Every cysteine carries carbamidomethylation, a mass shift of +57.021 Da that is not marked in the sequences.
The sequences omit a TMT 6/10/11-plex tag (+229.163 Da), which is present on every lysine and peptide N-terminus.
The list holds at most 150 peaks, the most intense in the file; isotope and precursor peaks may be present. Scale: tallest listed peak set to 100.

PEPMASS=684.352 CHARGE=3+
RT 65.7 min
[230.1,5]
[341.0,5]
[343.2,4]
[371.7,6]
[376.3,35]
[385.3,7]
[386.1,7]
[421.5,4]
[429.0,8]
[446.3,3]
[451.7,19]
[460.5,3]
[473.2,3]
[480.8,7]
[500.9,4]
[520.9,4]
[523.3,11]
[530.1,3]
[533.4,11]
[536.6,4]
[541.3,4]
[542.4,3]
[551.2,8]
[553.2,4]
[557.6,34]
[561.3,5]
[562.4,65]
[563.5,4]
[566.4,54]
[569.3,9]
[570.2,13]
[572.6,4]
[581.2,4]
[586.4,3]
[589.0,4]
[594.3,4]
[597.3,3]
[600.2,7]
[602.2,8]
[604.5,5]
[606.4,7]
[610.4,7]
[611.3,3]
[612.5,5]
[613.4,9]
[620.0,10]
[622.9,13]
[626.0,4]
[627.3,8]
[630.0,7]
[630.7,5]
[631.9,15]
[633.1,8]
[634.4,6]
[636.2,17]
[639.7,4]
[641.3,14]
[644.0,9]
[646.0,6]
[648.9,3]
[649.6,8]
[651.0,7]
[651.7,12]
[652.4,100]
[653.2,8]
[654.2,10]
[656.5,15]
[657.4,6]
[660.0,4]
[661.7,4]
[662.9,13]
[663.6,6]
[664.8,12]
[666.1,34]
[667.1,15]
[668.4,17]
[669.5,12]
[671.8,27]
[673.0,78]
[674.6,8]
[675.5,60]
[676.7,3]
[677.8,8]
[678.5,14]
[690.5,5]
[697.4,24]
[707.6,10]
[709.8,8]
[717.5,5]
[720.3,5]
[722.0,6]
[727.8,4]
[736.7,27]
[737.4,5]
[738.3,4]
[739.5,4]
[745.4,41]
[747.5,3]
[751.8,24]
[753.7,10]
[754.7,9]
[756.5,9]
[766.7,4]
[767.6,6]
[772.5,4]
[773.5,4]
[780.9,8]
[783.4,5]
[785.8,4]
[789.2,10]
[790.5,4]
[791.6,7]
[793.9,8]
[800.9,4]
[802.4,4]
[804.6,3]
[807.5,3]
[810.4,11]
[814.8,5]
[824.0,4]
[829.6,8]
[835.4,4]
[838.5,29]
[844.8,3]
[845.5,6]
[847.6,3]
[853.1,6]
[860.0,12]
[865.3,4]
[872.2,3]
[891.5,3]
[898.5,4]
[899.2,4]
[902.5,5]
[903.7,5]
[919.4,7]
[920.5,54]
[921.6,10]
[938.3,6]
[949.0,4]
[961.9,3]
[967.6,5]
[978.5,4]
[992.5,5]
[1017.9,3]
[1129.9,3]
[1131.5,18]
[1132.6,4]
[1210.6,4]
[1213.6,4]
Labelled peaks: 562.4 y2, 566.4 y8++, 920.5 b7, 745.4 b13++, 376.3 y1, 666.1 y10++, 838.5 b14++, 1131.5 y8, 678.5 parent-H2O+++, 622.9 y9++, 921.6 b7 isotope, 709.8 b12++, 602.2 b4-NH3, 919.4 y6, 690.5 y4, 720.3 b5, 563.5 y2 isotope, 807.5 b6
Candidate peptides:
  SSTNTSLPDDNGAWK: 0.99
Modifications: only the fixed ones; Chemical formula: C82[13C]8H141N21[15N]2O31; Monoisotopic mass: 2050.0373 Da; Explained intensity: 26%; Protein match: NK-tumor recognition protein (NKTR, P30414); Position in protein: 935-949; Protein's organism: Homo sapiens

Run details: Organism(s): Homo sapiens. Protease: trypsin. Instrument: Orbitrap Fusion Lumos; fragmentation: CID. The fragment scans are low resolution (about ±0.5 m/z).